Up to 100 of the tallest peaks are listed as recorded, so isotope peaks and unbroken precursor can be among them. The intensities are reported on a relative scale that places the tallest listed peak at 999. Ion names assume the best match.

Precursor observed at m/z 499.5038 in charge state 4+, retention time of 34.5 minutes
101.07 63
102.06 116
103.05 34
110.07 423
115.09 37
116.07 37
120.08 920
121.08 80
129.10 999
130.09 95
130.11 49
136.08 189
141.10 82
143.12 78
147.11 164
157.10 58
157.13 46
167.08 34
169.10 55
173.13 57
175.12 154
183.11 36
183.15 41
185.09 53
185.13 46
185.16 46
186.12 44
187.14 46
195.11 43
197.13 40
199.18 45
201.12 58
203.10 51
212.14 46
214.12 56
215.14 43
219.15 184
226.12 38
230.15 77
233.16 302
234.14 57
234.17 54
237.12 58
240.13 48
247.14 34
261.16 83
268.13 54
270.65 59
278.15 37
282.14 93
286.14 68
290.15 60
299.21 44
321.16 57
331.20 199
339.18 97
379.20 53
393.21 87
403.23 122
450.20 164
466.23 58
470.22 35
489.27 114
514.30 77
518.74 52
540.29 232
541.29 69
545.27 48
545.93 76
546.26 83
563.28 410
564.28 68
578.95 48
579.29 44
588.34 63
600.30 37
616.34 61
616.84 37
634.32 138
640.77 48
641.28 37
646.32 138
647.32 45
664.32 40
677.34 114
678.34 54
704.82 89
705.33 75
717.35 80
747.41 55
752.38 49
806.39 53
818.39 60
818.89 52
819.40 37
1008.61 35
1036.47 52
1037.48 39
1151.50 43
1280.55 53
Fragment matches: 290.15 y2, 403.23 y3, 540.29 y4, 270.65 y4++, 677.34 y5, 339.18 y5++, 806.39 y6, 1036.47 y8, 518.74 y8++, 1151.50 y9, 1280.55 y10, 640.77 y10++, 704.82 y11++, 470.22 y11+++, 818.39 y14++, 545.93 y14+++, 578.95 y15+++, 261.16 b2, 233.16 a2, 214.12 internal-VGG, 299.21 internal-GIK, 102.06 immonium E, 110.07 immonium H, 120.08 immonium F, 121.08 immonium F M+1, 234.17 a2 M+1, 541.29 y4 M+1, 546.26 y14+++ M+1, 579.29 y15+++ M+1, 641.28 y10++ M+1, 678.34 y5 M+1, 705.33 y11++ M+1, 818.89 y14++ M+1, 819.40 y14++ M+2, 1037.48 y8 M+1
Proposed sequence: LFVGGIKEDTEEHHLRD (50%); alternatively IFVGGIKEDTEEHHLRD (50%)
The I/L forms fit the peaks equally well.

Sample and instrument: Sample: Homo sapiens. Recorded for this sample: material: peripheral blood mononuclear cells; treatment: inflammatory stimulation; extract: nuclear proteins; method: Q Exactive LC-MS/MS. The experiment used HCD for fragmentation.